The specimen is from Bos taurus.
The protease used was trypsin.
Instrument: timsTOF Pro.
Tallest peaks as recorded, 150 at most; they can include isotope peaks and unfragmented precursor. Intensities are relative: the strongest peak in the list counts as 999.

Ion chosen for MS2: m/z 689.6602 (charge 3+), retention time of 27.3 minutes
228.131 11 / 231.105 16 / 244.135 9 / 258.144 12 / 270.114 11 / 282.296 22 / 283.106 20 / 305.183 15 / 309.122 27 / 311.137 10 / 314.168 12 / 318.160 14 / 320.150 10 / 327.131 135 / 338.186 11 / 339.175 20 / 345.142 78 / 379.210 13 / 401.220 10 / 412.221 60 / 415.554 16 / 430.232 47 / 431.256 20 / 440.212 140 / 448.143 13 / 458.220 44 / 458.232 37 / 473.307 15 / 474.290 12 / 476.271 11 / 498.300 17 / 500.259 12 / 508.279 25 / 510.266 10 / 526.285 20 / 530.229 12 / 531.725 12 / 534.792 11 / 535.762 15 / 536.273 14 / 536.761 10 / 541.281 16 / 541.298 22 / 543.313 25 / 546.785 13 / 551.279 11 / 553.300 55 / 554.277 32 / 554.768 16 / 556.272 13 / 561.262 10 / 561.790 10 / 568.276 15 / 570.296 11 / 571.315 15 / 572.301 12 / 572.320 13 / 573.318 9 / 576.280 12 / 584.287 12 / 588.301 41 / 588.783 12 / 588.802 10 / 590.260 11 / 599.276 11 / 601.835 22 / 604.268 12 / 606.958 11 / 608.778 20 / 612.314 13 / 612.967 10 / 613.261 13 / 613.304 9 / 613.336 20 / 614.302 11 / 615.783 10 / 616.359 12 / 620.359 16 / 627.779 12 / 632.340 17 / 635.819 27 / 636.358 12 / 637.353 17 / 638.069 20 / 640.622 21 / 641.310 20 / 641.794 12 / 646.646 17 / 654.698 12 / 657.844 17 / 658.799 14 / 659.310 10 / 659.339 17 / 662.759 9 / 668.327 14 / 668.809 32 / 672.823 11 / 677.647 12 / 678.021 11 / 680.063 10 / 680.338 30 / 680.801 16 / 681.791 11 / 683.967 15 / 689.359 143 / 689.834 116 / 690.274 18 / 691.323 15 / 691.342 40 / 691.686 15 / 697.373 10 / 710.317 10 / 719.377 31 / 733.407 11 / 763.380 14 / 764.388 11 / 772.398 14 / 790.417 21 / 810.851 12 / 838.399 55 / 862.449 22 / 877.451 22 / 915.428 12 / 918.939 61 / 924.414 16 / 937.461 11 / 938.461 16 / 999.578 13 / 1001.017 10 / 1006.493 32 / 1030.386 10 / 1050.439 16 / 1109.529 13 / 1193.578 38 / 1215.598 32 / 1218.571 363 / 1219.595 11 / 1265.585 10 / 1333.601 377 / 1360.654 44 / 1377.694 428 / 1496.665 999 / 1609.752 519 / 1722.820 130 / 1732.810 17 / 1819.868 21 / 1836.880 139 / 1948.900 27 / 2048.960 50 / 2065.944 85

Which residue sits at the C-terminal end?
Arginine (R).

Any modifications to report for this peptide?
Nope.

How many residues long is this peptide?
It has 18 residues.

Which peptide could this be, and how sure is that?
1. ETNLLYDPDESASSNKQR: confident

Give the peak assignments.
1496.665 (y13) | 1609.752 (y14) | 1333.601 (y12) | 1218.571 (y11) | 440.212 (b4-18) | 1836.880 (y16) | 327.131 (b3-18) | 1722.820 (y15) | 345.142 (b3) | 918.939 (y16^2) | 553.300 (b5-18) | 430.232 (a4) | 458.220 (b4) | 554.277 (b5-17) | 1006.493 (y9) | 719.377 (y6) | 543.313 (a5) | 877.451 (y8) | 790.417 (y7) | 1819.868 (y16-17) | 632.340 (y5) | 646.646 (y17^3) | 571.315 (b5) | 658.799 (y12-17^2) | 772.398 (y7-18) | 561.262 (y10^2) | 612.967 (y16^3) | 613.304 (y16^3 M+1)